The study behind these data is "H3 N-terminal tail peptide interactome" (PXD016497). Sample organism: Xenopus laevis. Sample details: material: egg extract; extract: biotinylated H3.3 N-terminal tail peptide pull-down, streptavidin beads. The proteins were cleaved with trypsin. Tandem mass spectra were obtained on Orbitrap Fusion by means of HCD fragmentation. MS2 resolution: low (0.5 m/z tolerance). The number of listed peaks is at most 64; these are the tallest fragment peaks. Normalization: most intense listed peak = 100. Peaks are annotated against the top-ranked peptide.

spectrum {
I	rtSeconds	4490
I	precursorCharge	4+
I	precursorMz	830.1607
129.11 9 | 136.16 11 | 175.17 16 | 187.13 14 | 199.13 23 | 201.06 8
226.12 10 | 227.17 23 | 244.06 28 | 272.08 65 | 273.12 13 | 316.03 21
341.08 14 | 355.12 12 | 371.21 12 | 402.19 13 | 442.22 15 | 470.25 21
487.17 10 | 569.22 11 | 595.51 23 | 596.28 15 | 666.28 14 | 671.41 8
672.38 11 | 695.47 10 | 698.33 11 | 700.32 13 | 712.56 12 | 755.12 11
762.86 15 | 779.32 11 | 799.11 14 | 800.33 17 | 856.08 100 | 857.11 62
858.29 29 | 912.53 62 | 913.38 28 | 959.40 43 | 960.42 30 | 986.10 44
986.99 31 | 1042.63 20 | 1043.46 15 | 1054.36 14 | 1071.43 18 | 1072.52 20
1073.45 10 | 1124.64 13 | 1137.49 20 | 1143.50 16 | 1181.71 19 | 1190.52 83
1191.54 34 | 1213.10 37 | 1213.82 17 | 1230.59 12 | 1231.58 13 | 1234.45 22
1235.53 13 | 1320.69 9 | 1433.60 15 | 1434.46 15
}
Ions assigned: 175.17 -> y1 | 272.08 -> y2 | 371.21 -> y3 | 442.22 -> y4 | 569.22 -> b5 or b10++ | 671.41 -> y6 | 695.47 -> b19+++ | 698.33 -> b13++ | 762.86 -> b14++ | 800.33 -> y7 | 856.08 -> b16++ | 912.53 -> b17++ | 959.40 -> b26+++ | 986.10 -> b18++ | 1042.63 -> b19++ | 1071.43 -> y10 | 1137.49 -> b10 | 1181.71 -> b21++ | 1231.58 -> b22++ | 1234.45 -> y11 | 1235.53 -> y11 isotope
Peptide call: WTHSGREIAVGNSEGEIFIYDVGEQTAVPR [secure]
Elemental formula: C146H221N41O48
Theoretical neutral mass: 3316.6113 Da
Precursor mass error: +0.7 ppm
Bonds covered: 16 of 29
Observed mass: 3316.614 Da
Order not shown by the fragments: W1-V10, G11-S13, G15-E16, Q25-T26